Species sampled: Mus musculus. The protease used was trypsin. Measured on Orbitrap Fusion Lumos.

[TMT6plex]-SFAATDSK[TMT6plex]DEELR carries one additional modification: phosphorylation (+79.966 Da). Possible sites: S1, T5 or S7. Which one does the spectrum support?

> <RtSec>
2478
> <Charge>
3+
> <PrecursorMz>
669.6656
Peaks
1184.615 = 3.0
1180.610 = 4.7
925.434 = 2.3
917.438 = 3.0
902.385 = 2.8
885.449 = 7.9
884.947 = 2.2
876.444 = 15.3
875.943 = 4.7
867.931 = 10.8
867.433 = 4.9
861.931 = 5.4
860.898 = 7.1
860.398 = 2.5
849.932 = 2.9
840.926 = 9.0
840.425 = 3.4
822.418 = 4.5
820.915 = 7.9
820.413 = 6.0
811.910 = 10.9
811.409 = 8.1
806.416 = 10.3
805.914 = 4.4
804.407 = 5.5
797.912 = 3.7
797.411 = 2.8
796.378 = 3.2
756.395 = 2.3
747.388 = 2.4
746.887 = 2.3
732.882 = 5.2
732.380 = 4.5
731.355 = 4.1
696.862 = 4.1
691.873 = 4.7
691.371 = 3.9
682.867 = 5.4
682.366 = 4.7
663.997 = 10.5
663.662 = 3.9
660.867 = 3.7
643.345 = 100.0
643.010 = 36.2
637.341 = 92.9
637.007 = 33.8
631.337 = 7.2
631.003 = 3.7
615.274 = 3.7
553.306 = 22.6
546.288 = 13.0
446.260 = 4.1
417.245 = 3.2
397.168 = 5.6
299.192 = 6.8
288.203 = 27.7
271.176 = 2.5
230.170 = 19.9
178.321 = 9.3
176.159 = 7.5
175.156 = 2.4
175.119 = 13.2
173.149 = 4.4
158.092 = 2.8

The residue carrying it is S1: [TMT6plex]-S[Phospho]FAATDSK[TMT6plex]DEELR. The ion evidence from b1 at 397.168, y11++ at 732.380 and y12++ at 805.914 matches a modified S1 and not a modification on T5. Fits S1, not S7: b1 at 397.168, y7++ at 553.306 and y11++ at 732.380.

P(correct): 99%
Peak assignments: 637.01 (precursor-H3PO4+++) | 288.20 (y2) | 553.31 (y7++) | 230.17 (tag ion) | 175.12 (y1) | 546.29 (y4) | 811.91 (b11-H3PO4++ 13C) | 664.00 (precursor-NH3+++) | 811.41 (b11-H3PO4++) | 397.17 (b1) | 804.41 (b6-H3PO4) | 682.87 (b9-H3PO4++ 13C) | 732.88 (y11++ 13C) | 682.37 (b9-H3PO4++) | 732.38 (y11++) | 805.91 (y12++) | 696.86 (y10++) | 731.36 (b9++) | 446.26 (b2-H3PO4) | 663.66 (precursor-H2O+++) | 615.27 (b3) | 417.25 (y3) | 158.09 (y1-NH3) | 902.39 (b6) | 860.40 (b11++) | 271.18 (y2-NH3) | 747.39 (b10-H3PO4++ 13C) | 746.89 (b10-H3PO4++)